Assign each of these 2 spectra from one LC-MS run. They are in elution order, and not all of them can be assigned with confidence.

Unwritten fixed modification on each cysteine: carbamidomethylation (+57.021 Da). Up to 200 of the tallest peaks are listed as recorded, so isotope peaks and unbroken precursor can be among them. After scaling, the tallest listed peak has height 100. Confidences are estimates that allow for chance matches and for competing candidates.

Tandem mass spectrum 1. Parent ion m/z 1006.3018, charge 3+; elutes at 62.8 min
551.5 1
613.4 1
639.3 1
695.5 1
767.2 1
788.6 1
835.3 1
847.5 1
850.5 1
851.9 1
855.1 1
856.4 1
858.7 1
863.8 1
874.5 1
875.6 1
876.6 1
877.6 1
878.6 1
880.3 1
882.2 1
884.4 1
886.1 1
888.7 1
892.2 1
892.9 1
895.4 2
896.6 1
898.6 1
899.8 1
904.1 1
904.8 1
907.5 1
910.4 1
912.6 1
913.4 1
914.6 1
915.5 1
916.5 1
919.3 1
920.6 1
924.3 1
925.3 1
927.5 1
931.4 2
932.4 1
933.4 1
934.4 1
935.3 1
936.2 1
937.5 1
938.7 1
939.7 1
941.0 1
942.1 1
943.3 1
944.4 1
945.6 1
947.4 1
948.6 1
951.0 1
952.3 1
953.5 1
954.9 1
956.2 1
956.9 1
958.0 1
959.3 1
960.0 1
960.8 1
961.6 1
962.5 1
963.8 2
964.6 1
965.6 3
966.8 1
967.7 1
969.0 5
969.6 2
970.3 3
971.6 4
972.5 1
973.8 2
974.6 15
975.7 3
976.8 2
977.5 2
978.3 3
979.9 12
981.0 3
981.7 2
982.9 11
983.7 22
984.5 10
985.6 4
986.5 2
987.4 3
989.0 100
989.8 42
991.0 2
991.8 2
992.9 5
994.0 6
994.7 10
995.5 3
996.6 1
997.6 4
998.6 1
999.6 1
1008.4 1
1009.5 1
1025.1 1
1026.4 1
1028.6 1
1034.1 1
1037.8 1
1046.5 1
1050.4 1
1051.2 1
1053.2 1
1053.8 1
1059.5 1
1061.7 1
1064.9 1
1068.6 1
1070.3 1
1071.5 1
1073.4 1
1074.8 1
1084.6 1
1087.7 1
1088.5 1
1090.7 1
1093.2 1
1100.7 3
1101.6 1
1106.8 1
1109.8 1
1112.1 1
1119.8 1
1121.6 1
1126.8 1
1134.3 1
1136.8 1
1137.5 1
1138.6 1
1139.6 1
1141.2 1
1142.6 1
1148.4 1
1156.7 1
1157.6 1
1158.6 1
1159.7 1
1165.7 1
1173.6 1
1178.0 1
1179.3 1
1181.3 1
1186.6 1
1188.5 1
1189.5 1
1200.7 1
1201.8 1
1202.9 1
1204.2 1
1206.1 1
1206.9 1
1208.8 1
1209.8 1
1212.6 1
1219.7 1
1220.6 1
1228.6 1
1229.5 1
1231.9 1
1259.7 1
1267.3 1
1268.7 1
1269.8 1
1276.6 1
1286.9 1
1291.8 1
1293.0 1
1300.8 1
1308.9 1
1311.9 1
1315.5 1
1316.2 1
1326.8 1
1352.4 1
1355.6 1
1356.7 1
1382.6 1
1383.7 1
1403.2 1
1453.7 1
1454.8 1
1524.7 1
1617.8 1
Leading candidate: no confident match
Neutral mass: 3015.884 Da

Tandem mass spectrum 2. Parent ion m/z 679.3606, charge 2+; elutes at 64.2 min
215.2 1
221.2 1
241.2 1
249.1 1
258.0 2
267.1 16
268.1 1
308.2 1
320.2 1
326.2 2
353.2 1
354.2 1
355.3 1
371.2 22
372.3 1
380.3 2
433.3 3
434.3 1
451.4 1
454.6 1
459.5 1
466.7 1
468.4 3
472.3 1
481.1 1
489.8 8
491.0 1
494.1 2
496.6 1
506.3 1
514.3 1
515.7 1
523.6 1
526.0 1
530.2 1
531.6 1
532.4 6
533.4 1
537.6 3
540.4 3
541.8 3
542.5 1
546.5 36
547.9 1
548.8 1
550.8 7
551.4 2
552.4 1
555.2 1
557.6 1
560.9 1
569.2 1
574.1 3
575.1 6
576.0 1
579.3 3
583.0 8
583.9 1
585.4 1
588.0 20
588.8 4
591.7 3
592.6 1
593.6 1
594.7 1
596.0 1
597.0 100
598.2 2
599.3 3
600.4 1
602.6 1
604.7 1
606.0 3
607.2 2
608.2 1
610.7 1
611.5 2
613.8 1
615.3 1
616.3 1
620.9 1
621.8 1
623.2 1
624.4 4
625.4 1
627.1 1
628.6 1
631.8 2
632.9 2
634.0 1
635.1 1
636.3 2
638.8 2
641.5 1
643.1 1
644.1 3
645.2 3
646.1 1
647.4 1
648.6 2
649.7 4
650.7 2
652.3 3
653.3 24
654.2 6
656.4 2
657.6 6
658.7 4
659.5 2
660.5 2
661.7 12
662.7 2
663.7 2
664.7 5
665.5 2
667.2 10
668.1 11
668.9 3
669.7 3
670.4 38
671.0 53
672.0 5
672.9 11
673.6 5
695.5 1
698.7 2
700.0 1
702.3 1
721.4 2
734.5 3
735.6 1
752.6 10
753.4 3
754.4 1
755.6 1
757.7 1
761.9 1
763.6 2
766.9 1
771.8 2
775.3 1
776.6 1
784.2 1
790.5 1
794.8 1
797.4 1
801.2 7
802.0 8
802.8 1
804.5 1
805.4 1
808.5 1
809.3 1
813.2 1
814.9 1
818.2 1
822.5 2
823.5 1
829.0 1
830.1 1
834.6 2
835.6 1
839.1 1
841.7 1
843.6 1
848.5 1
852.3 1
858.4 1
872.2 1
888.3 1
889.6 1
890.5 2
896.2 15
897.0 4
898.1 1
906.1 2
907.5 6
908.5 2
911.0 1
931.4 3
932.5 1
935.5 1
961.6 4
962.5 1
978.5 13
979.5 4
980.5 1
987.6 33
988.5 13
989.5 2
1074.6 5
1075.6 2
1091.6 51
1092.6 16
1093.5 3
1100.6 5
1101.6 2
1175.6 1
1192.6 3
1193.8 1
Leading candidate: unidentified
Neutral mass: 1356.707 Da

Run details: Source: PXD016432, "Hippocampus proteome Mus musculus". Sample organism: Mus musculus. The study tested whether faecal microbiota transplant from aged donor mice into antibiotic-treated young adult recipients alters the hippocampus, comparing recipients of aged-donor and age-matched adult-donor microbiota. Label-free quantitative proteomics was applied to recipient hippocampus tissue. Digestion: trypsin. Data were collected with CID fragmentation on Orbitrap Fusion ETD. Fragment masses are of low resolution, good to about 0.5 m/z.